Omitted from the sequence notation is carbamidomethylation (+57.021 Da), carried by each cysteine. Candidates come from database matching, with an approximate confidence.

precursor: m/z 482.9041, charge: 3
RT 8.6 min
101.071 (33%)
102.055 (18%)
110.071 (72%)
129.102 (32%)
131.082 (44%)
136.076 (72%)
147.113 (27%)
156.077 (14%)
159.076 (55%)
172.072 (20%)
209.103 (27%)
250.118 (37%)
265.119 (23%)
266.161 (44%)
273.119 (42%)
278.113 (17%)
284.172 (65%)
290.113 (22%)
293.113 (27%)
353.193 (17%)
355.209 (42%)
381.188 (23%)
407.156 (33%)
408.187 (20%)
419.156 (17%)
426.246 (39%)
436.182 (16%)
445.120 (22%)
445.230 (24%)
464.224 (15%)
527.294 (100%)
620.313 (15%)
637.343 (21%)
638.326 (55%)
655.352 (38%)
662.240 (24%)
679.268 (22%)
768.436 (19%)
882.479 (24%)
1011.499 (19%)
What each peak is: 147.113 y1 +K, 284.172 y2 +H, 355.209 y3 +A, 426.246 y4 +A, 527.294 y5 +T, 655.352 y6 +Q, 768.436 y7 +L, 882.479 y8 +N, 159.076 b2 +TG, 273.119 b3 +N, 436.182 b4 +Y, 679.268 b6 +EN, 129.102 y1-18, 266.161 y2-18, 637.343 y6-18, 638.326 y6-17, 419.156 b4-17, 662.240 b6-17, 131.082 a2, 408.187 a4, 172.072 internal-GN, 209.103 internal-AH, 250.118 internal-NY-28, 265.119 internal-YE-28, 278.113 internal-NY, 293.113 internal-YE, 381.188 internal-TAAH, 407.156 internal-NYE, 101.071 imm. Q, 102.055 imm. E, 110.071 imm. H, 136.076 imm. Y
Best match: TGNYENLQTAAHK - 99%
Elemental formula: C61H95N19O22
Theoretical neutral mass: 1445.6899 Da
Precursor error: +0.4 ppm
Neutral mass: 1445.690 Da

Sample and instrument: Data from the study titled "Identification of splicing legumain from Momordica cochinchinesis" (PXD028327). Derived from Momordica cochinchinensis. Sample conditions: material: seed; extract: purified legumain fraction, SDS-PAGE gel band. Digestion was done with trypsin. Run on LTQ Orbitrap Elite, fragmented with HCD.